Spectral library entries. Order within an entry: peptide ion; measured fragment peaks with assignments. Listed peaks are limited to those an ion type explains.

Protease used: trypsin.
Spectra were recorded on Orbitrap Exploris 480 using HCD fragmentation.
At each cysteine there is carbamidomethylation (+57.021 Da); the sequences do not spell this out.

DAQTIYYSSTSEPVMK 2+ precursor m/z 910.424
101.071 17 imm. Q
129.102 3 y1-18
130.086 2 y1-17
136.076 4 imm. Y
147.113 4 y1
159.076 7 a2
187.071 11 b2
187.144 3 internal TI-28
197.128 4 internal PV
200.103 3 internal AQ
202.120 2 internal QT-28
212.102 9 internal QT-18
215.139 3 internal TI
230.112 6 internal QT
278.153 9 y2
297.120 3 b3-18
315.129 17 b3
328.170 3 internal PVM
378.199 2 internal TIY
398.167 65 b4-18
416.178 31 b4
474.273 50 y4
501.265 5 a5
511.250 39 b5-18
529.262 6 b5
585.305 3 y5-18
603.319 6 y5
674.316 7 b6-18
675.303 2 b6-17
690.347 9 y6
692.327 5 b6
791.404 7 y7
837.377 4 b7-18
855.391 3 b7
878.427 16 y8
901.908 2 precursor-17^2
965.459 42 y9
1128.521 49 y10
1273.577 3 y11-18
1291.587 100 y11
1404.663 16 y12
1505.712 14 y13
Probability: 99%

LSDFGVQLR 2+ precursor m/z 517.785
101.071 6 imm. Q
120.081 30 imm. F
173.128 46 a2
175.119 16 y1
183.112 7 b2-18
201.123 35 b2
203.066 4 internal SD
235.107 14 internal DF-28
263.103 3 internal DF
288.203 5 y2
298.139 20 b3-18
316.150 24 b3
407.156 3 internal SDFG
416.261 16 y3
515.328 13 y4
572.350 79 y5
719.418 64 y6
834.444 100 y7
903.462 10 y8-18
921.477 96 y8
Probability: 99%

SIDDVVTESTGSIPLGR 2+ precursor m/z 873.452
173.129 21 a2
175.119 10 y1
201.124 20 b2
232.142 10 y2
316.151 7 b3
330.127 12 internal DDV
413.168 6 b4-18
429.198 5 internal DDVV
431.178 29 b4
442.277 94 y4
502.251 18 a5
512.235 21 b5-18
530.245 29 b5
555.363 8 y5
601.315 4 a6
611.301 6 b6-18
629.321 10 b6
642.394 7 y6
699.416 24 y7
712.351 4 b7-18
800.464 20 y8
841.395 5 b8-18
887.496 48 y9
1016.538 31 y10
1099.575 6 y11-18
1117.584 100 y11
1198.639 4 y12-18
1216.653 63 y12
1315.720 7 y13
1430.751 5 y14
1545.781 7 y15
Probability: 99%

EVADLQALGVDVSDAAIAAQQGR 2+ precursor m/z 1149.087
175.119 4 y1
187.071 4 internal AD
229.118 6 b2
232.140 7 y2
242.150 4 internal LQ
258.107 4 internal DAA
286.140 3 internal VAD
300.156 5 b3
313.186 4 internal LQA
357.175 4 internal DLQ
360.200 9 y3
397.171 12 b4-18
415.182 10 b4
428.216 9 internal ADLQ
488.256 11 y4
500.267 7 a5
510.256 7 b5-18
528.269 12 b5
559.294 18 y5
630.330 35 y6
638.319 5 b6-18
656.323 11 b6
709.356 16 b7-18
727.361 28 b7
743.414 16 y7
814.458 10 y8
822.431 6 b8-18
840.442 14 b8
879.453 4 b9-18
885.487 14 y9
897.468 11 b9
996.539 7 b10
1000.526 8 y10
1087.550 34 y11
1111.552 4 b11
1186.619 18 y12
1301.641 55 y13
1400.719 20 y14
1440.707 3 y15-17
1457.732 100 y15
1570.813 35 y16
1641.863 31 y17
1752.908 4 y18-17
1769.902 10 y18
Probability: 99%

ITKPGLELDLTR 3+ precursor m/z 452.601
102.055 19 imm. E
175.119 27 y1
187.144 24 a2
197.128 7 b2-18
215.139 20 b2
268.166 7 internal PGL
276.165 15 y2
389.249 28 y3
397.209 16 internal PGLE
504.277 62 y4
507.284 36 y9^2
571.331 14 y10^2
617.362 46 y5
621.858 15 y11^2
739.434 13 b7
746.402 19 y6
916.507 20 y8
1013.560 100 y9
Probability: 99%

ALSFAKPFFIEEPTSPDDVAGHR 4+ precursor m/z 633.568
102.055 24 imm. E
120.081 49 imm. F
157.133 100 a2
175.118 20 y1
185.128 38 b2
228.134 10 internal VAG
268.129 19 internal PTS-18
272.164 11 b3
286.141 10 internal PTS
433.709 26 y8^2
440.237 22 y4
477.220 14 y9^2
539.308 13 y5
576.274 50 y11^2
631.791 14 y12-18^2
654.332 10 y6
763.361 12 internal PFFIEE
866.409 64 y8
953.444 33 y9
1009.548 25 b9
1151.543 29 y11
Probability: 99%